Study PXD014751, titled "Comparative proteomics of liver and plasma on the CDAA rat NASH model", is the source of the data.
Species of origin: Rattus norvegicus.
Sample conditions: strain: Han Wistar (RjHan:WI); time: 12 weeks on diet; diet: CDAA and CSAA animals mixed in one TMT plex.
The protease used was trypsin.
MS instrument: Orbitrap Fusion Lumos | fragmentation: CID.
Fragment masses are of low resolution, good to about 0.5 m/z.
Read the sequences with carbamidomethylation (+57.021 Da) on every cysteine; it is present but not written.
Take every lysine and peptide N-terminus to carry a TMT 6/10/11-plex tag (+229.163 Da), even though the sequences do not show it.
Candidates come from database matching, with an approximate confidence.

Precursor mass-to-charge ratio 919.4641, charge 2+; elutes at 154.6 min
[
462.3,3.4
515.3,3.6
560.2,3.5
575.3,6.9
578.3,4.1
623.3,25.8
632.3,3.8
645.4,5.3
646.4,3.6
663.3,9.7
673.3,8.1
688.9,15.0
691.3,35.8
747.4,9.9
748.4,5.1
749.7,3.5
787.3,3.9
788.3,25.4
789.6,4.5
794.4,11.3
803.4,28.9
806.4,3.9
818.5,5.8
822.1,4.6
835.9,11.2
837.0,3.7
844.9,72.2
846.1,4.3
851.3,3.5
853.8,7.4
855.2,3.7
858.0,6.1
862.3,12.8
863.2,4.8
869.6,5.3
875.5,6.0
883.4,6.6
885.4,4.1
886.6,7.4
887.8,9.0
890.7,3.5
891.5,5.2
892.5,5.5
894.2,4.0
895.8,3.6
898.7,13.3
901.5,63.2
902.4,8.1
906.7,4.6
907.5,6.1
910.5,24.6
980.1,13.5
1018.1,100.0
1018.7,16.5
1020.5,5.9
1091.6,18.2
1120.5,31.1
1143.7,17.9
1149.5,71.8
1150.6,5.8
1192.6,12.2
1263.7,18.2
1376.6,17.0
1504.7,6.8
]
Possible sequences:
  SSPTSEDSATALQTTL (99%)
Monoisotopic mass: 1836.9156 Da
Mass error: -1.0 ppm
Species: Rattus norvegicus
Cleavage: one end was not made by the enzyme
Stretches of unproven order: S1-S5, E6-A9, Q13-L16
Marked peaks: 462.3 (y4) | 575.3 (y5) | 747.4 (y7) | 748.4 (y7 M+1) | 910.5 (parent-H2O++) | 1091.6 (b9) | 1149.5 (y11) | 1150.6 (y11 M+1) | 1192.6 (b10) | 1263.7 (b11) | 1376.6 (b12)